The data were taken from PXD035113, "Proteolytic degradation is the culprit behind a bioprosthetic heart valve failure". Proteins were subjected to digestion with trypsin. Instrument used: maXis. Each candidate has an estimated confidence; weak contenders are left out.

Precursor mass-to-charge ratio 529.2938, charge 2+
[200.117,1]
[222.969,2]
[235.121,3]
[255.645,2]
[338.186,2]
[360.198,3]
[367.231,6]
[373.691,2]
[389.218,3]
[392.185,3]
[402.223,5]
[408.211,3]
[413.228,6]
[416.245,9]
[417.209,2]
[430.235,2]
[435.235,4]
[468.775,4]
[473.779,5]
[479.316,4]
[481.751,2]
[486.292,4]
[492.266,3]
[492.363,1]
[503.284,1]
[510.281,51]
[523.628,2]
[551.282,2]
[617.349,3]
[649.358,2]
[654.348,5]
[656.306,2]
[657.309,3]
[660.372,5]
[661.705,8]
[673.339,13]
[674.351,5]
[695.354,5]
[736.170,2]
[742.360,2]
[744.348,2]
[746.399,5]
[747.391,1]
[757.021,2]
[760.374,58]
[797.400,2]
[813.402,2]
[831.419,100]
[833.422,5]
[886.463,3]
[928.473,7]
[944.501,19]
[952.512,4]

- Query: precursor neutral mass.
  A neutral mass of 1056.573 Da follows from (m/z − 1.00728) × 2.

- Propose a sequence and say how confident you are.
  LLASYPHTR - very strong

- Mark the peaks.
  {"int(PH)": 235.12, "y4++": 255.65, "b4-H2O": 367.23, "y3": 413.23, "y4-H2O": 492.27, "y4": 510.28, "y5": 673.34, "y6-H2O": 742.36, "y6": 760.37, "y7-H2O": 813.40, "y7": 831.42, "y8": 944.50}

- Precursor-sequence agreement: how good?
  The error is +1.3 ppm relative to the theoretical m/z of 529.2931.